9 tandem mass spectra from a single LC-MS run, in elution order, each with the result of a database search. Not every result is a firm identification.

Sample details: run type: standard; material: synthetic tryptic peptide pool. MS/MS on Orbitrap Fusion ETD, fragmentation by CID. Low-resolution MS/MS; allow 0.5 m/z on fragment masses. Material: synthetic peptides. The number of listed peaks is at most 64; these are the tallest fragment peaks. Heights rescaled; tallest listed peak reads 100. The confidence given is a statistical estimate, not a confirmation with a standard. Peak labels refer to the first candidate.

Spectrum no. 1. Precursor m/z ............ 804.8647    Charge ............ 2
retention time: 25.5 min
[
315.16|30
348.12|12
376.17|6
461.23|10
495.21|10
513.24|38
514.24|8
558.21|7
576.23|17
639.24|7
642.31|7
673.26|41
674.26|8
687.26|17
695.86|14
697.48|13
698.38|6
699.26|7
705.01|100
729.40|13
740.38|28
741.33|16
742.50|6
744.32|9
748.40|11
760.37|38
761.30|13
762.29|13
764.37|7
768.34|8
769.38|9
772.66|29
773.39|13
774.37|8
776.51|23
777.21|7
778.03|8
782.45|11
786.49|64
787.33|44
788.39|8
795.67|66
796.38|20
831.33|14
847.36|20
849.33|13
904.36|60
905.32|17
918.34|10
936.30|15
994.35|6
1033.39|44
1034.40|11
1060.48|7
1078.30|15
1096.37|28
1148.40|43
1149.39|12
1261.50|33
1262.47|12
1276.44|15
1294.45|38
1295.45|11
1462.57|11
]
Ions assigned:
315.16	y3
513.24	y5
673.26	y6
760.37	y7
847.36	y8
904.36	y9
1033.39	y10
1148.40	y11
1261.50	y12
705.01	y13++
348.12	b3
461.23	b4
576.23	b5
762.29	b7
849.33	b8
936.30	b9
1096.37	b10
1294.45	b12
1462.57	b14
495.21	y5-H2O
695.86	y13-H2O++
558.21	b5-H2O
687.26	b6-H2O
744.32	b7-H2O
831.33	b8-H2O
918.34	b9-H2O
1078.30	b10-H2O
1276.44	b12-H2O
795.67	p-H2O++
514.24	y5 isotope
674.26	y6 isotope
905.32	y9 isotope
1034.40	y10 isotope
1149.39	y11 isotope
1262.47	y12 isotope
1295.45	b12 isotope
Call: SLM[Oxidation]LDEGSSC[Carbamidomethyl]PTPAK [0.99]
Elemental formula: C65H109N17O26S2
Observed mass: 1607.715 Da

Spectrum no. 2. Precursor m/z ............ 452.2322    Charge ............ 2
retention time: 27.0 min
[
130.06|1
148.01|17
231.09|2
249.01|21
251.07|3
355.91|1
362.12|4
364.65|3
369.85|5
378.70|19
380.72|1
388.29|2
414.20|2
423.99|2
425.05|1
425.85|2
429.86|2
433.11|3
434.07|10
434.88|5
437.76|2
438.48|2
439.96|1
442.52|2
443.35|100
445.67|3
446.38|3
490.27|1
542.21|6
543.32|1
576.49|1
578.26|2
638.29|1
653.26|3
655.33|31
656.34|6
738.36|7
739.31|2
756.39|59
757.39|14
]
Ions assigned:
148.01	y1
249.01	y2
362.12	y3
653.26	y5
251.07	b2
414.20	b3
542.21	b4
655.33	b5
756.39	b6
378.70	b6++
738.36	b6-H2O
443.35	p-H2O++
543.32	b4 isotope
656.34	b5 isotope
757.39	b6 isotope
Call: LHYQLTE [0.99]
Elemental formula: C41H62N10O13
Observed mass: 902.450 Da

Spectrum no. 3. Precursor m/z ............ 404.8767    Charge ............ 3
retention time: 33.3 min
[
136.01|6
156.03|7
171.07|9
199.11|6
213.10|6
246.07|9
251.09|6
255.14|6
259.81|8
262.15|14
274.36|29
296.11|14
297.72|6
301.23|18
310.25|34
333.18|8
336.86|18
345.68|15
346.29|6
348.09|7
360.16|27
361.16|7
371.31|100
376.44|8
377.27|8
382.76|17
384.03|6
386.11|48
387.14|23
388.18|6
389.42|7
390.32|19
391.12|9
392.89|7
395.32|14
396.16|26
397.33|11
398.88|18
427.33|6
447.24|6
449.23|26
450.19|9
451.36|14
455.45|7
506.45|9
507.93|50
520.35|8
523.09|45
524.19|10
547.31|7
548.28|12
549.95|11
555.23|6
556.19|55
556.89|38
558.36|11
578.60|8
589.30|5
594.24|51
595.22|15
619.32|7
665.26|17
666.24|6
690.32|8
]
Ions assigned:
156.03	y1
213.10	y2
360.16	y3
523.09	y4
262.15	y4++
594.24	y5
297.72	y5++
665.26	y6
333.18	y6++
382.76	y7++
451.36	y8++
507.93	y9++
556.19	y10++
371.31	y10+++
199.11	b2
449.23	b4
548.28	b5
619.32	b6
310.25	b6++
690.32	b7
345.68	b7++
427.33	b8++
336.86	b7-H2O++
171.07	a2
301.23	b6-H2O++ or y8+++
398.88	p-H2O+++
136.01	imm. Y
361.16	y3 isotope
450.19	b4 isotope
524.19	y4 isotope
595.22	y5 isotope
666.24	y6 isotope
Call: TPLHVAAYFGH [0.99]
Elemental formula: C58H81N15O14
Observed mass: 1211.608 Da

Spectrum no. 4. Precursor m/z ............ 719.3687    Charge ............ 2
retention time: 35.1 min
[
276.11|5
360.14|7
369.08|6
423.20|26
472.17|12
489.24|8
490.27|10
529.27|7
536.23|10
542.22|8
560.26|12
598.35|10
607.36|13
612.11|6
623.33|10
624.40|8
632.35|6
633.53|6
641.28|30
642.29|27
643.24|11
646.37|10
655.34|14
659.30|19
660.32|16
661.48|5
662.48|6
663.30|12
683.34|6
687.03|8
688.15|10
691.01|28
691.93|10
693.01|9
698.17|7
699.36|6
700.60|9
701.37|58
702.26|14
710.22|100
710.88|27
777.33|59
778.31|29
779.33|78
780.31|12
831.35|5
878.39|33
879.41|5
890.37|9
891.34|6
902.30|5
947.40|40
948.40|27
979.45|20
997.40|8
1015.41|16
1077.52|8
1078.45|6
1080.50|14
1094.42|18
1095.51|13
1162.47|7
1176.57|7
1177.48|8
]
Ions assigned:
276.11	y2
423.20	y3
536.23	y4
607.36	y5
779.33	y7
878.39	y8
979.45	y9
490.27	y9++
1080.50	y10
655.34	y12++
691.01	y13++
560.26	b6
659.30	b7
831.35	b9
902.30	b10
1015.41	b11
1162.47	b12
542.22	b6-H2O
641.28	b7-H2O
698.17	b8-H2O
997.40	b11-H2O
710.22	p-H2O++
780.31	y7 isotope
879.41	y8 isotope
Call: GATQTTVGDALFTR [0.99]
Elemental formula: C61H100N18O22
Observed mass: 1436.723 Da

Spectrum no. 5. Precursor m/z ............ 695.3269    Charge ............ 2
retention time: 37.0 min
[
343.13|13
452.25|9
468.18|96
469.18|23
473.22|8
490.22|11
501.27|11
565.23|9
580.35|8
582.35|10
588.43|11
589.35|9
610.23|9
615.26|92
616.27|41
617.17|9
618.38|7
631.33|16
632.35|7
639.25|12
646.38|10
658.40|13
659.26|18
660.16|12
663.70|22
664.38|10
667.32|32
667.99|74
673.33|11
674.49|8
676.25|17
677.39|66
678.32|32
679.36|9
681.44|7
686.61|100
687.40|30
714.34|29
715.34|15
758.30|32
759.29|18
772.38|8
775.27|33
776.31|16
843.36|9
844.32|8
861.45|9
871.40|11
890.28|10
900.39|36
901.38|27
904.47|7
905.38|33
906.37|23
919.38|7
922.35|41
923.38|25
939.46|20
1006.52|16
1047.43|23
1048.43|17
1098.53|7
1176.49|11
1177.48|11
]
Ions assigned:
468.18	y4
615.26	y5
714.34	y6
843.36	y7
900.39	y8
1047.43	y9
1176.49	y10
343.13	b3
490.22	b4
676.25	b6
775.27	b7
922.35	b8
473.22	b4-NH3
659.26	b6-NH3
758.30	b7-NH3
904.47	b8-H2O
905.38	b8-NH3
686.61	p-H2O++
469.18	y4 isotope
616.27	y5 isotope
715.34	y6 isotope
759.29	b7-NH3 isotope
776.31	b7 isotope
906.37	b8-NH3 isotope
923.38	b8 isotope
1048.43	y9 isotope
Call: VNEFGEVFPQSH [0.99]
Elemental formula: C63H88N16O20
Observed mass: 1388.639 Da

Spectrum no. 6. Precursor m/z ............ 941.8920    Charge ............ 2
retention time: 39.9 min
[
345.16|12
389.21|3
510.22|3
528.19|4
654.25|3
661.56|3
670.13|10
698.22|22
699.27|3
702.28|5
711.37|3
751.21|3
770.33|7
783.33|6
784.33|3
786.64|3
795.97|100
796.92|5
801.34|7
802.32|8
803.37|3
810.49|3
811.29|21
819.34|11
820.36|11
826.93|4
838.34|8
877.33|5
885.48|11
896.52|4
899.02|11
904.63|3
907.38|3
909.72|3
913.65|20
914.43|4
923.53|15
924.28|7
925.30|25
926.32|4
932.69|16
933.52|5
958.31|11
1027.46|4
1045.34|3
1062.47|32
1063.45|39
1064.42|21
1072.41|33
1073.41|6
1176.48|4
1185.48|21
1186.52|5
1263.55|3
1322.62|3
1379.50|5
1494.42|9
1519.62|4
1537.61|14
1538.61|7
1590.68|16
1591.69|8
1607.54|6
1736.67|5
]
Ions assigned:
389.21	y3
751.21	y6
838.34	y7
925.30	y8
1072.41	y9
1185.48	y10
1322.62	y11
770.33	y13++
826.93	y14++
698.22	b6
811.29	b7
958.31	b8
1045.34	b9
1494.42	b13
1607.54	b14
1736.67	b15
820.36	y7-H2O
907.38	y8-H2O
1027.46	b9-H2O
670.13	a6
783.33	a7
932.69	p-H2O++
699.27	b6 isotope
926.32	y8 isotope
1073.41	y9 isotope
1186.52	y10 isotope
Call: C[Pyro-carbamidomethyl]SIC[Carbamidomethyl]GHLFSSC[Carbamidomethyl]SDLEK [0.75] or anything else [0.25]
Observed mass: 1881.769 Da

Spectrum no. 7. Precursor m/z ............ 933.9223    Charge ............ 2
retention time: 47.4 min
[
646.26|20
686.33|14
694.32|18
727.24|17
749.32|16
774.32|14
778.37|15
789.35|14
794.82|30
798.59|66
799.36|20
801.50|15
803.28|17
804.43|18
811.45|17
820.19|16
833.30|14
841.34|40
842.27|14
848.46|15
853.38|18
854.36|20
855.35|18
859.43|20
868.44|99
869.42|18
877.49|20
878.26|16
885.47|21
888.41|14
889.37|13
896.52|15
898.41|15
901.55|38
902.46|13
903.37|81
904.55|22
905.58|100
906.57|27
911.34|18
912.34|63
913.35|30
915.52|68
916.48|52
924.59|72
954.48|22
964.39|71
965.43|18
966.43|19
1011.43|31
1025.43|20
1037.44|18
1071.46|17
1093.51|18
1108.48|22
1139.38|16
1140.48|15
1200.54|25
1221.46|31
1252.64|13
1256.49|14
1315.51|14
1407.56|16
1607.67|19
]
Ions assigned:
964.39	y8
1093.51	y9
1221.46	y10
1407.56	y11
1607.67	y13
804.43	y13++
646.26	b5
774.32	b6
903.37	b7
1071.46	b9
1200.54	b10
1315.51	b11
778.37	y6-H2O
868.44	y14++ or b14++
924.59	p-H2O++
904.55	b7 isotope
965.43	y8 isotope
Call: MQEAWKEPAEDC[Carbamidomethyl]LFL [0.99]
Elemental formula: C83H123N19O26S2
Observed mass: 1865.830 Da

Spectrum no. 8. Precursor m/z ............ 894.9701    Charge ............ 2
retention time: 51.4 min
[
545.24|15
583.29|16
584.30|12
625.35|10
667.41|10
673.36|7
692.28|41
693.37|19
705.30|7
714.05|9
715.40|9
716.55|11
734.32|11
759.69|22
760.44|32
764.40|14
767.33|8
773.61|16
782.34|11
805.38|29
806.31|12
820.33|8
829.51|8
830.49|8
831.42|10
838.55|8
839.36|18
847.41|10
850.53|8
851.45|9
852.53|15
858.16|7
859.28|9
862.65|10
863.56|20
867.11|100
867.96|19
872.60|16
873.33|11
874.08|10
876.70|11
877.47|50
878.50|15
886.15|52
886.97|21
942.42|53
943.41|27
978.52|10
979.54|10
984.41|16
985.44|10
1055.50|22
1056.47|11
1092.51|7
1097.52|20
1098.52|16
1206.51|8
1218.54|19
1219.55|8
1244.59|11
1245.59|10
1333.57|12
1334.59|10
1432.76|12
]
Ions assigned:
545.24	y5
692.28	y6
805.38	y7
942.42	y8
1055.50	y9
1218.54	y10
1333.57	y11
667.41	y11++
1432.76	y12
734.32	b6
847.41	b7
984.41	b8
1097.52	b9
1244.59	b10
886.15	p-H2O++
693.37	y6 isotope
806.31	y7 isotope
943.41	y8 isotope
985.44	b8 isotope
1056.47	y9 isotope
1098.52	b9 isotope
1219.55	y10 isotope
1245.59	b10 isotope
1334.59	y11 isotope
Call: GWIVDYIHIFGQGQR [0.90]
Elemental formula: C84H121N23O21
Observed mass: 1787.926 Da

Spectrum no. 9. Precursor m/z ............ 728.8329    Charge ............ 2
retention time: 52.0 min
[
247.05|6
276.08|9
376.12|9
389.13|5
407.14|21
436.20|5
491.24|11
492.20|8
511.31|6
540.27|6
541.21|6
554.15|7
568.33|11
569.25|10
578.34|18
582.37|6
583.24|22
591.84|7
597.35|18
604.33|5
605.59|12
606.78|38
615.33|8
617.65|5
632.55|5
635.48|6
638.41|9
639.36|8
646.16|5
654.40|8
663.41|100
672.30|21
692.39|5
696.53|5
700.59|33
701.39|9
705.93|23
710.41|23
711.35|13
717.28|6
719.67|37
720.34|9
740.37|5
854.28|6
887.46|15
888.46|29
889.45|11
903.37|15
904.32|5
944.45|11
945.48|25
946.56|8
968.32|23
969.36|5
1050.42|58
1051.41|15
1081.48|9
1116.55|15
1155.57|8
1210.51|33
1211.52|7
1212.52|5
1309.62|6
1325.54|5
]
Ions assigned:
247.05	y2
407.14	y3
554.15	y4
717.28	y5
854.28	y6
968.32	y7
1081.48	y8
541.21	y8++
1309.62	y10
376.12	b3
740.37	b6
903.37	b7
1050.42	b8
1210.51	b9
1325.54	b10
663.41	b10++
389.13	y3-H2O
719.67	p-H2O++
904.32	b7 isotope
969.36	y7 isotope
1051.41	b8 isotope
1211.52	b9 isotope
Call: FDLINHYFC[Carbamidomethyl]DL [0.99]
Elemental formula: C68H93N15O19S
Observed mass: 1455.651 Da